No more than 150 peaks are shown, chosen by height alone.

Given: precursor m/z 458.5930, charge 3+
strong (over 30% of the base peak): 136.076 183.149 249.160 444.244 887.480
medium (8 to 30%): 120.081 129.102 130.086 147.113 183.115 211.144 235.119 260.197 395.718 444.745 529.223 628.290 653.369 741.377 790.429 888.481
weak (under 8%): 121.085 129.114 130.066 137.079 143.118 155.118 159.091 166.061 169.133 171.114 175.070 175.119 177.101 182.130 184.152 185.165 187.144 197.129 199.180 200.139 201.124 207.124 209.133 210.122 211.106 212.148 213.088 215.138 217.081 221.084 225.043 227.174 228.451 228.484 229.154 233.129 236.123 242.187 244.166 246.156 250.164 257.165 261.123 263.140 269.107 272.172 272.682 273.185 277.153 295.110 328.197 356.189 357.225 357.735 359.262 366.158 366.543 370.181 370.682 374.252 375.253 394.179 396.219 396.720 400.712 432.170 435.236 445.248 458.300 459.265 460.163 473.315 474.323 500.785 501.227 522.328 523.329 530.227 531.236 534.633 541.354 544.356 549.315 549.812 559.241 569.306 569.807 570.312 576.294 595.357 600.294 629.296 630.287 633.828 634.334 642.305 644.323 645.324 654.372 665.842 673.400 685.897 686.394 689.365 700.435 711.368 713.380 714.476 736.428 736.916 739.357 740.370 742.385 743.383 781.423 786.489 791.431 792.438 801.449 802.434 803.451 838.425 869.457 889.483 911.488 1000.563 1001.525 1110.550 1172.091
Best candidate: IYPLPHMYVIK
Assignment confidence: 99%
Modified residues: none; Theoretical neutral mass: 1372.7577 Da; Explained intensity: 75%; Backbone bonds with an ion: 9 of 10; From protein: Succinate dehydrogenase [ubiquinone] iron-sulfur subunit, mitochondrial (SDHB, P21912); Location: 127-137; Measured neutral mass: 1372.757 Da; Stretches of unproven order: I1-Y2
Marked peaks:
y1-H2O: 129.102
y1-NH3: 130.086
imm Y: 136.076
imm Y+i: 137.079
y1: 147.113
int. PL-CO: 183.149
int. PL-CO+i: 184.152
int. PH-CO: 207.124
int. PL: 211.144
int. PL+i: 212.148
int. YP-CO: 233.129
int. PH: 235.119
int. PH+i: 236.123
y2-H2O: 242.187
a2: 249.160
a2+i: 250.164
y2: 260.197
int. YP: 261.123
int. YV: 263.140
int. HM: 269.107
b2: 277.153
int. MY: 295.110
y3: 359.262
int. PHM: 366.158
y9^3: 366.543
int. MYV: 394.179
y6^2: 395.718
y6^2+i: 396.219
y6^2+2i: 396.720
int. HMY: 432.170
y7^2: 444.244
y7^2+i: 444.745
y7^2+2i: 445.248
y8^2: 500.785
y4: 522.328
y4+i: 523.329
int. PHMY: 529.223
int. PHMY+i: 530.227
int. HMYV: 531.236
y9^2: 549.315
y9^2+i: 549.812
int. PLPHM: 576.294
int. PHMYV: 628.290
int. PHMYV+i: 629.296
y5: 653.369
y5+i: 654.372
int. PLPHMY: 739.357
int. PHMYVI: 741.377
int. PHMYVI+i: 742.385
int. PHMYVI+2i: 743.383
y6: 790.429
y6+i: 791.431
y6+2i: 792.438
y7: 887.480
y7+i: 888.481
y7+2i: 889.483
y8: 1000.563

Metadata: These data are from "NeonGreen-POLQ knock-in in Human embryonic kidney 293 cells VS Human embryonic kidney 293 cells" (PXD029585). Species sampled: Homo sapiens. Sample details: strain: HEK-293T; material: nuclear extract; extract: mNeonGreen-Trap immunoprecipitation. Proteolysis: trypsin. Fragmentation by HCD; spectra measured on Orbitrap Exploris 480.